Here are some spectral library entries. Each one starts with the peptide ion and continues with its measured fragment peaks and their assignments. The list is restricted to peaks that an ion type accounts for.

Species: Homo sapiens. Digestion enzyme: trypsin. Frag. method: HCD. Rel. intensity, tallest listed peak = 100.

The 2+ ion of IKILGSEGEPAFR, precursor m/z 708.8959
949.436 <100> y9
1062.525 <79> y10
175.119 <55> y1
490.277 <49> y4
1175.603 <47> y11
355.270 <46> b3
120.081 <46> immonium F
242.187 <39> b2
676.346 <28> y6
892.404 <18> y8
337.261 <10> b3-H2O
141.102 <9> int. PA-CO
169.096 <8> int. PA
224.176 <8> b2-H2O
805.371 <7> y7
143.118 <7> int. LG-CO
305.161 <6> y2-NH3
473.255 <6> y4-NH3
322.191 <6> y2
102.055 <6> immonium E
284.122 <6> int. GEP
171.111 <5> int. LG
Estimated probability: 0.99

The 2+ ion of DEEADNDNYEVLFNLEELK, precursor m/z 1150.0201
1005.562 <100> y8
892.475 <81> y7
1233.674 <53> y10
745.415 <46> y6
1104.636 <43> y9
1396.738 <35> y11
245.076 <31> b2
518.280 <27> y4
631.367 <25> y5
374.119 <23> b3
371.230 <22> y3-H2O
1510.767 <22> y12
217.081 <20> a2
389.236 <19> y3
1739.828 <17> y14
1625.804 <17> y13
260.196 <16> y2
1854.868 <9> y15
147.113 <9> y1
445.156 <8> b4
228.134 <8> int. NL
728.368 <7> y6-NH3
Estimated probability: 0.99